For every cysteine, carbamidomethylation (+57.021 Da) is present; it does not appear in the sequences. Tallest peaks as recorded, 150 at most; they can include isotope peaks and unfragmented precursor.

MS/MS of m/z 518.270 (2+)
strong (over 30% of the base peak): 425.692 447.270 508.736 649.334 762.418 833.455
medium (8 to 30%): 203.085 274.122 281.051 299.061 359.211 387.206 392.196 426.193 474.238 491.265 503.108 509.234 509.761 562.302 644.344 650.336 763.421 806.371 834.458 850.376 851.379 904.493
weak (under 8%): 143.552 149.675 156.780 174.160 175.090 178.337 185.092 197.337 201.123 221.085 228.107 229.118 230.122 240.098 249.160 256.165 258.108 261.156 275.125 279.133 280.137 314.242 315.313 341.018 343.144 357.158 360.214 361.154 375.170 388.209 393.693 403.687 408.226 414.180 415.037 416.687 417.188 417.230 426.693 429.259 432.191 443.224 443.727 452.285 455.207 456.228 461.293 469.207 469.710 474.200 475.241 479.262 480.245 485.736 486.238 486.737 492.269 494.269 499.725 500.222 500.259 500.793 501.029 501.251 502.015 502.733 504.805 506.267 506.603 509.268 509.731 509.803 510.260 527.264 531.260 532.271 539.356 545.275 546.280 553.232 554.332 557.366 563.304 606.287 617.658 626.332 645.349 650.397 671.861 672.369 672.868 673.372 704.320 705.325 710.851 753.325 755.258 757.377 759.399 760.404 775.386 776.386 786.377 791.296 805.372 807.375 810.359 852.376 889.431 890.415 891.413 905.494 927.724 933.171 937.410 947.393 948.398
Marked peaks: 261.156 -> y2 | 392.196 -> y3 | 491.265 -> y4 | 562.302 -> y5 | 649.334 -> y6 | 762.418 -> y7 | 833.455 -> y8 | 417.230 -> y8++ | 904.493 -> y9 | 203.085 -> b2 | 274.122 -> b3 | 387.206 -> b4 | 474.238 -> b5 | 545.275 -> b6 | 644.344 -> b7 | 775.386 -> b8 | 889.431 -> b9 | 375.170 -> y3-NH3 | 408.226 -> y8-H2O++ | 456.228 -> b5-H2O | 527.264 -> b6-H2O | 626.332 -> b7-H2O | 757.377 -> b8-H2O | 175.090 -> a2 | 359.211 -> a4 | 509.268 -> p-H2O++ | 509.761 -> p-NH3++ | 201.123 -> internal IS | 256.165 -> internal AAI | 275.125 -> b3 isotope | 360.214 -> a4 isotope | 388.209 -> b4 isotope | 475.241 -> b5 isotope | 492.269 -> y4 isotope | 510.260 -> p-NH3++ isotope | 546.280 -> b6 isotope | 563.304 -> y5 isotope | 645.349 -> b7 isotope | 650.336 -> y6 isotope | 763.421 -> y7 isotope | 776.386 -> b8 isotope | 834.458 -> y8 isotope | 905.494 -> y9 isotope
Rank 1: MAAISAVMNK (very high)
From protein: Putative pyridoxal phosphate-dependent acyltransferase (SAV0550, P60121) | Protein positions: 115-124 | Organism: Staphylococcus aureus | Observed mass: 1034.525 Da

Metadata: Organism of origin: Staphylococcus aureus. Sample details: strain: USA300 JE2; material: cells; medium: tryptic soy agar with 100 mM MgCl2; time: 24 h growth; extract: streptavidin enrichment of probe-labelled proteins. The digestion used trypsin. Fragmentation: CID; instrument: LTQ Orbitrap.